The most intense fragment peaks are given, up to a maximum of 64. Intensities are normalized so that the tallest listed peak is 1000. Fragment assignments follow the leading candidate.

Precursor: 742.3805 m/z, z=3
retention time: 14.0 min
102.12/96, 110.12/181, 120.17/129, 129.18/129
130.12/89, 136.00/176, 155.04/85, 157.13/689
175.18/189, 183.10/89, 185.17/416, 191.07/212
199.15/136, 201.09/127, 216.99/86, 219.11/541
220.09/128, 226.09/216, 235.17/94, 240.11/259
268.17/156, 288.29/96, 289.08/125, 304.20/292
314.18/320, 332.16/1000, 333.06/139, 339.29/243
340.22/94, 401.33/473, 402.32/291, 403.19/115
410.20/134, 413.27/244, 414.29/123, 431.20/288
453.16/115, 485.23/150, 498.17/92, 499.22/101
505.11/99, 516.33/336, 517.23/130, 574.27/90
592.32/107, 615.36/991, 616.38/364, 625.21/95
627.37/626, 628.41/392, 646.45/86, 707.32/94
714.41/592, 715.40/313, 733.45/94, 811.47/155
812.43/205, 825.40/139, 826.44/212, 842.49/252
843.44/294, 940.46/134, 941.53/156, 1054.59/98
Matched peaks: 175.18 y1, 288.29 y2, 401.33 y3, 516.33 y4, 615.36 y5, 714.41 y6, 842.49 y7, 185.17 b2, 314.18 b3, 157.13 a2 or y1-H2O, 825.40 y14++ or y7-NH3, 110.12 Imm-H, 120.17 Imm-F, 136.00 Imm-Y, 517.23 y4 13C, 616.38 y5 13C, 715.40 y6 13C
Sequences that fit:
* AIEYVHGYFSSEQVVDLLR	confident
Elemental formula: C102H153N25O31
Theoretical neutral mass: 2224.1164 Da
Intensity explained: 39%
Bonds covered: 9 of 18
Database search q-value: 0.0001
Observed mass: 2224.120 Da
Order taken from the database: A1-I2, Y4-E12

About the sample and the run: Digestion protease: trypsin. MS/MS acquired on Orbitrap Fusion Lumos. Fragment m/z values are accurate only to about 0.5.